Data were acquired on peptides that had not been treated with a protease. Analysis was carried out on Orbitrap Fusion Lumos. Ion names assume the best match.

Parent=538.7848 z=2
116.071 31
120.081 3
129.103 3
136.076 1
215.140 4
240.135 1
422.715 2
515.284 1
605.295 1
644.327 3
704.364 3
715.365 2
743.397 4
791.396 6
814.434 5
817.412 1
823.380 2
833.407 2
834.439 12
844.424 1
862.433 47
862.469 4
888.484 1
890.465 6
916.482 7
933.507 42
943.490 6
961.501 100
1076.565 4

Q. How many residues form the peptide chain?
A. 9 residues in total.

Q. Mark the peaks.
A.
- 116.071: y1
- 215.140: y2
- 515.284: b4
- 644.327: b5
- 791.396: b6
- 862.433: b7
- 961.501: b8
- 240.135: b2-H2O
- 844.424: b7-H2O
- 422.715: b7-H2O 2+
- 943.490: b8-H2O
- 834.439: a7
- 933.507: a8
- 1076.565: prec
- 120.081: imm F

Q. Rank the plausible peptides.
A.
  KEKEEFAVP | secure

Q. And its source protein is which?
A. Ubiquilin-1 (UBQLN1, Q9UMX0), residues 45 to 53 (not unique: other genes encoding it, 1).

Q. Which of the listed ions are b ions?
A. b4, b5, b6, b7 and b8.